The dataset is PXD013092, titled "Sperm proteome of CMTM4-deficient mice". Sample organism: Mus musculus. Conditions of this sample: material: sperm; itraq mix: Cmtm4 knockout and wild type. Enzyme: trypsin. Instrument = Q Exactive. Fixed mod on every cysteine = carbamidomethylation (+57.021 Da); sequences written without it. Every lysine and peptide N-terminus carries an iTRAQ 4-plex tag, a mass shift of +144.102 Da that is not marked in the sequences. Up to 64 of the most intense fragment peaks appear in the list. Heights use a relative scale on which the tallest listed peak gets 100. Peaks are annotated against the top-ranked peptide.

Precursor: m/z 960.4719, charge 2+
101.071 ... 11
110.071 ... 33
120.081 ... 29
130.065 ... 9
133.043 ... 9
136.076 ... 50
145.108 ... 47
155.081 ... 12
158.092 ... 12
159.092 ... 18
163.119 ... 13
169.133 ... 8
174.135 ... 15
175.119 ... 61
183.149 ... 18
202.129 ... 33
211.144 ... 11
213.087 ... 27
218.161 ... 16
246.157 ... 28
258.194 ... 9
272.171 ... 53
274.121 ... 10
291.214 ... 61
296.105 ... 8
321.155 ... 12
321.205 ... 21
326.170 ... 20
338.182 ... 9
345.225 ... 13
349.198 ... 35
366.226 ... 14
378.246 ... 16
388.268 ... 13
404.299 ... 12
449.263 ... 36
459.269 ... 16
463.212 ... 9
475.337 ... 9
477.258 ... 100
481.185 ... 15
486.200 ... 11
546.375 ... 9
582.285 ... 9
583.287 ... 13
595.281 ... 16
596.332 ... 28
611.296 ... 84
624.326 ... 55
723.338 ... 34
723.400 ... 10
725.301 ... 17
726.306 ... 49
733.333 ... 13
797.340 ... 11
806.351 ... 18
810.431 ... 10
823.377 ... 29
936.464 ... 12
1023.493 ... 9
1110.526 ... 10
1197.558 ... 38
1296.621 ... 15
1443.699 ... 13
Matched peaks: y1 +R (175.119), y2 +Y (338.182), y4 +IC (611.296), y6 +PD (823.377), y7 +L (936.464), y8 +S (1023.493), y9 +S (1110.526), y10 +S (1197.558), y11 +V (1296.621), y12 +F (1443.699), b1 +G (202.129), b2 +F (349.198), b3 +Q (477.258), b4 +F (624.326), b5 +V (723.400), b6 +S (810.431), y1-NH3 (158.092), y2-NH3 (321.155), y3-NH3 (481.185), y6-NH3 (806.351), a1 (174.135), a2 (321.205), a3 (449.263), a4 (596.332), int LP-CO (183.149), int LP (211.144), int PD (213.087), int IC (274.121), int LPD (326.170), int PDIC (486.200), Imm-Q (101.071), Imm-F (120.081), Imm-C(cam) (133.043), Imm-Y (136.076), tag ion (145.108)
Proposed peptide: GFQFVSSSLPDICYR
Estimated confidence: 99%
Chemical formula: C84[13C]3H130N21[15N]O25S
Error: -4.0 ppm
Share of listed intensity explained: 63%
Bonds covered: 12 of 14
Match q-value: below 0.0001
From protein: CCHC-type zinc finger nucleic acid binding protein (Cnbp, P53996)
Location: 42-56
Organism: Mus musculus